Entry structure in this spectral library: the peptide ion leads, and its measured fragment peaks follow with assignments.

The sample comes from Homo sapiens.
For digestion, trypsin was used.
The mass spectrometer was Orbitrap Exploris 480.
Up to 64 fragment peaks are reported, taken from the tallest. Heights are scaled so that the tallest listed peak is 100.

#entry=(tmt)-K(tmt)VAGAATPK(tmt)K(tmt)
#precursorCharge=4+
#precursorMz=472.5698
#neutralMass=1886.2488
<155.126, 1>
<173.149, 2>
<186.153, 2>
<230.170, 13> [whole tag]
<253.241, 100>
<311.238, 2>
<376.275, 4> [y1]
<423.261, 1>
<432.312, 2>
<464.282, 2>
<559.432, 3> [a1]
<587.427, 3> [b1]
<658.503, 3> [a2]
<675.470, 6>
<686.495, 2> [b2]
<757.533, 2> [b3]
<776.520, 1>
<789.014, 6>
<814.554, 3> [b4]
<828.488, 2>
<830.589, 4> [y3]
<857.593, 3> [a5]
<885.597, 5> [b5]
<928.633, 2> [a6]
<944.129, 3> [parent^2]
<944.581, 3>
<956.630, 5> [b6]
<975.613, 1>
<1002.664, 1> [y5]
<1029.688, 2>
<1046.646, 1>
<1057.675, 3> [b7]
<1130.730, 2> [y7]
<1145.717, 1>
<1201.757, 2> [y8]
<1259.760, 1>
<1300.829, 2> [y9]
<1421.908, 3>
<1424.900, 2>
<1502.975, 2>
<1532.995, 2>
<1560.003, 2>
<1579.019, 2>
<1658.083, 1>
<1688.109, 1>
<1715.097, 1>
<1732.136, 17>
Estimated confidence: confident

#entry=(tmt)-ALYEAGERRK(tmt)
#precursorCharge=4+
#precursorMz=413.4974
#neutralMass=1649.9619
<120.081, 2>
<134.076, 2>
<136.076, 30> [Y immonium]
<147.089, 1>
<155.082, 1>
<166.113, 2>
<173.150, 3>
<175.119, 1>
<186.153, 3>
<230.170, 26> [whole tag]
<230.498, 1>
<248.181, 1>
<253.242, 100>
<273.212, 5> [a1]
<291.175, 1>
<294.664, 3>
<301.207, 21> [b1]
<309.244, 1>
<313.246, 2>
<376.275, 9> [y1]
<377.239, 2>
<386.295, 5> [a2]
<437.772, 1> [y5^2]
<447.730, 2>
<456.273, 1>
<502.763, 2>
<505.321, 4>
<515.351, 1> [y2-NH3]
<519.280, 2>
<549.359, 3> [a3]
<570.304, 1>
<571.293, 1>
<577.355, 8> [b3]
<618.346, 1>
<619.344, 4> [y8^2]
<671.451, 2> [y3-NH3]
<678.402, 2> [a4]
<686.270, 2>
<688.477, 2> [y3]
<702.395, 1>
<706.398, 4> [b4]
<737.415, 2>
<765.415, 4>
<773.430, 2>
<790.464, 2>
<816.349, 2>
<857.514, 8> [y5-NH3]
<866.456, 5>
<894.452, 1>
<895.460, 4>
<902.470, 2>
<903.556, 3>
<928.551, 11> [y6-NH3]
<945.576, 14> [y6]
<1014.684, 2>
<1031.510, 2>
<1039.578, 3>
<1057.596, 7> [y7-NH3]
<1074.621, 3> [y7]
<1220.658, 7> [y8-NH3]
<1293.709, 11>
<1338.815, 3>
<1340.823, 3>
<1493.946, 5>
Estimated confidence: confident